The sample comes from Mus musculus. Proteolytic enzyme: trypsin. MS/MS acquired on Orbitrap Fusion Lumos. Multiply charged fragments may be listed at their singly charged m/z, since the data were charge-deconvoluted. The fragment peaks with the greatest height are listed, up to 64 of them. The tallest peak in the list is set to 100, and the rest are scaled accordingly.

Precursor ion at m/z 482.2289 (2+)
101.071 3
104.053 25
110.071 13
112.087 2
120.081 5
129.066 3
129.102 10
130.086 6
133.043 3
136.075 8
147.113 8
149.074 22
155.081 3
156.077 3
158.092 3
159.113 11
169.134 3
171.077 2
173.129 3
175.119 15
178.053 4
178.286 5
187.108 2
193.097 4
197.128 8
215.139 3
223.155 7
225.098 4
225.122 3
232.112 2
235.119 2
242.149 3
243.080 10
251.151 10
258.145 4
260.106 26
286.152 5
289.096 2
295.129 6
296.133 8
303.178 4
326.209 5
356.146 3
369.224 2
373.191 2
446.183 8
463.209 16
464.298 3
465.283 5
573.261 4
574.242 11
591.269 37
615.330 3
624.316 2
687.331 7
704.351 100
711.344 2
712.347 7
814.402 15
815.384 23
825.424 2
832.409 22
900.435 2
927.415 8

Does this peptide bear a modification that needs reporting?
Yes, the peptide carries carbamidomethylation on C5.

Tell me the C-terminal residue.
Arginine (R).

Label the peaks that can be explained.
175.119 [y(1) +R]; 303.178 [y(2) +Q]; 463.209 [y(3) +C[+57.0215]]; 591.269 [y(4) +Q]; 704.351 [y(5) +L]; 832.409 [y(6) +Q]; 260.106 [b(2) +MQ]; 373.191 [b(3) +L]; 158.092 [y(1)-NH3]; 286.152 [y(2)-NH3]; 446.183 [y(3)-NH3]; 573.261 [y(4)-H2O]; 574.242 [y(4)-NH3]; 687.331 [y(5)-NH3]; 815.384 [y(6)-NH3]; 243.080 [b(2)-NH3]; 232.112 [a(2)]; 242.149 [int(QL)]; 289.096 [int(QC[+57.0215])]; 101.071 [imm. Q]; 104.053 [imm. M]; 112.087 [imm. R-NH3]; 133.043 [imm. C(cam)]

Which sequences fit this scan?
MQLQC[+57.0215]QR (prob. 99%)